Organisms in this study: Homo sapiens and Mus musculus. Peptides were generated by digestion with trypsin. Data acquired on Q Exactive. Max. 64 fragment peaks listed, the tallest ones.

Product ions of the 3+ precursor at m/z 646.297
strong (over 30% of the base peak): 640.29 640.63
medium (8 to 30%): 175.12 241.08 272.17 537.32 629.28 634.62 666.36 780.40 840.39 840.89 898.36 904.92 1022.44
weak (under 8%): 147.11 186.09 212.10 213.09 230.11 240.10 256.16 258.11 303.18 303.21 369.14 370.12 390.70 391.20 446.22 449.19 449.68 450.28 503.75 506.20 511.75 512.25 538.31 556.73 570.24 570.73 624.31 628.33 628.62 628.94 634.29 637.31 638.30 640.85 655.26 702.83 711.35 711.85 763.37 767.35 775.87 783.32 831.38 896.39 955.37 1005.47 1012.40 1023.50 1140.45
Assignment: QEEERQDGGQNESFKR
Estimated probability: 99%
Molecular formula: C77H121N27O32
Monoisotopic mass: 1935.8671 Da
Backbone bonds with an ion: 11 of 15
Species: Homo sapiens
Observed mass: 1935.869 Da
Peak annotations: y1 at 175.12, internal GQ at 186.09, a2 at 230.11, b2-H2O at 240.10, b2-NH3 at 241.08, b2 at 258.11, y2 at 303.21, b3-H2O at 369.14, b3-NH3 at 370.12, y6^2+ at 390.70, y7-NH3^2+ at 446.22, b7-H2O^2+ at 449.19, b7-NH3^2+ at 449.68, y3 at 450.28, b9-H2O^2+ at 506.20, y9^2+ at 511.75, y9^2+ isotope at 512.25, y4 at 537.32, b10-H2O^2+ at 570.24, b10-NH3^2+ at 570.73, precursor-H2O^3+ at 640.29, precursor-NH3^3+ at 640.63, b5-NH3 at 655.26, y5 at 666.36, y12-NH3^2+ at 702.83, y12^2+ at 711.35, y12^2+ isotope at 711.85, y6-NH3 at 763.37, y13-NH3^2+ at 767.35, y13^2+ at 775.87, y6 at 780.40, b6-NH3 at 783.32, y14-H2O^2+ at 831.38, y14^2+ at 840.39, y14^2+ isotope at 840.89, y15-NH3^2+ at 896.39, b7-NH3 at 898.36, y15^2+ at 904.92, b8-NH3 at 955.37, y9-NH3 at 1005.47, b9-NH3 at 1012.40, b10-NH3 at 1140.45